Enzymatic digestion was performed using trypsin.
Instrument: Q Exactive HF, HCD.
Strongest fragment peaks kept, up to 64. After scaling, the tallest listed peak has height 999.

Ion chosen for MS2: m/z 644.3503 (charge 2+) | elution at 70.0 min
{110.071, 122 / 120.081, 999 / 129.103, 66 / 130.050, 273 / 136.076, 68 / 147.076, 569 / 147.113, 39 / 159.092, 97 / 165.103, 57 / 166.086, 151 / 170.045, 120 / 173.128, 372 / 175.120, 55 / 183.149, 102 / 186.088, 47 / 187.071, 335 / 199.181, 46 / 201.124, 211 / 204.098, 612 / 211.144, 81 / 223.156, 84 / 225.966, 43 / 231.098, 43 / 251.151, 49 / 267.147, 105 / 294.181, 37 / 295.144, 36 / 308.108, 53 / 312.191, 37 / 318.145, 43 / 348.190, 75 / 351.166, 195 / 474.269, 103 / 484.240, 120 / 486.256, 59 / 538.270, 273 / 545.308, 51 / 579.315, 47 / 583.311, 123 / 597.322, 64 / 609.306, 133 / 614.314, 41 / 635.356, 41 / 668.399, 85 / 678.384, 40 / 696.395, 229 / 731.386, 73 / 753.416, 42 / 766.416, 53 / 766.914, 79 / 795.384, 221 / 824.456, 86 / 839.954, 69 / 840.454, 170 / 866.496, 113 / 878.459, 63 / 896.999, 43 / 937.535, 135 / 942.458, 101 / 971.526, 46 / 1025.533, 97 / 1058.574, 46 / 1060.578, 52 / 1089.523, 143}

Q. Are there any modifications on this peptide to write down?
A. No, there is none to report.

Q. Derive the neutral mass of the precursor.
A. 1286.686 Da, where the mass equals 2 times (m/z − 1.00728).

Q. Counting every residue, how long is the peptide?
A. Length: 13 residues.

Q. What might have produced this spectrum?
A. LPITGDVIGAFGQ
Match confidence: 0.95

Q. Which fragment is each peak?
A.
m/z 147.076: y1
m/z 204.098: y2
m/z 351.166: y3
m/z 211.144: b2
m/z 597.322: b6
m/z 696.395: b7
m/z 866.496: b9
m/z 937.535: b10
m/z 130.050: y1-NH3
m/z 186.088: y2-H2O
m/z 187.071: y2-NH3
m/z 579.315: b6-H2O
m/z 678.384: b7-H2O
m/z 183.149: a2
m/z 668.399: a7
m/z 294.181: int(PIT-H2O)
m/z 312.191: int(PIT)
m/z 484.240: int(PITGD)
m/z 583.311: int(PITGDV)
m/z 120.081: imm(F)

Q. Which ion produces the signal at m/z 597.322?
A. The m/z 597.322 peak is b6, meaning the first 6 residues (LPITGD), charge 1+.

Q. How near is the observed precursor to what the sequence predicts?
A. m/z (calc) = 644.3508; error = -0.8 ppm.